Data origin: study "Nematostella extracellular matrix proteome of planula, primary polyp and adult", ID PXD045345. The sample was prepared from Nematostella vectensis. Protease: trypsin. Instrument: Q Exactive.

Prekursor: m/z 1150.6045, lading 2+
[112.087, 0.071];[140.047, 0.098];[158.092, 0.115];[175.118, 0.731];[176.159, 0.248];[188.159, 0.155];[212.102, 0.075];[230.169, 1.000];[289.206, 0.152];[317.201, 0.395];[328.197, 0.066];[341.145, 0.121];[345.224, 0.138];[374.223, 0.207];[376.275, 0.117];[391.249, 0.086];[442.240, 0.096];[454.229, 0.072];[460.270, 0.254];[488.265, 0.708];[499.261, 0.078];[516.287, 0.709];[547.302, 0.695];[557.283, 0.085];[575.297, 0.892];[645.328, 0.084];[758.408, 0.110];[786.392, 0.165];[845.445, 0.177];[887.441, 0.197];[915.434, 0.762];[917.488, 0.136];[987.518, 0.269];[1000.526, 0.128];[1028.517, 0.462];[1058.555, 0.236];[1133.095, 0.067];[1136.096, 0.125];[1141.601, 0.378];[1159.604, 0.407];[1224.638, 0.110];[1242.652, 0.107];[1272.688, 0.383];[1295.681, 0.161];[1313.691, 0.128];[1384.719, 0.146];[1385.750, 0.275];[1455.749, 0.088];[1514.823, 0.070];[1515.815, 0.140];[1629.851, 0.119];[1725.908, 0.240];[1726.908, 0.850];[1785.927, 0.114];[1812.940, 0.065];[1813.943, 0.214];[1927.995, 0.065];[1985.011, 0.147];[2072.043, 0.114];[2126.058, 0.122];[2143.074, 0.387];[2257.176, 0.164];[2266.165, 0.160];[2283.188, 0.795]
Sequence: [+229.1629]-SGNSPNEILTAAASLEGNGIR (high, 99%)
Error: -1.1 ppm | Matched intensity: 71% | Precursor neutral mass: 2299.194 Da
Peak identities: 175.118: y(1); 345.224: y(3); 516.287: y(5); 645.328: y(6); 758.408: y(7); 845.445: y(8); 987.518: y(10); 1058.555: y(11); 1159.604: y(12); 1272.688: y(13); 1514.823: y(15); 1725.908: y(17); 1812.940: y(18); 317.201: b(1); 374.223: b(2); 488.265: b(3); 575.297: b(4); 786.392: b(6); 915.434: b(7); 1028.517: b(8); 1141.601: b(9); 1242.652: b(10); 1313.691: b(11); 1384.719: b(12); 1455.749: b(13); 158.092: y(1)-NH3; 328.197: y(3)-NH3; 442.240: y(4)-NH3; 499.261: y(5)-NH3; 557.283: b(4)-H2O; 1224.638: b(10)-H2O; 1295.681: b(11)-H2O; 289.206: a(1); 460.270: a(3); 547.302: a(4); 887.441: a(7); 1000.526: a(8); 212.102: internal-PN; 341.145: internal-PNE; 454.229: internal-PNEI; 112.087: imm. R-NH3; 230.169: tag ion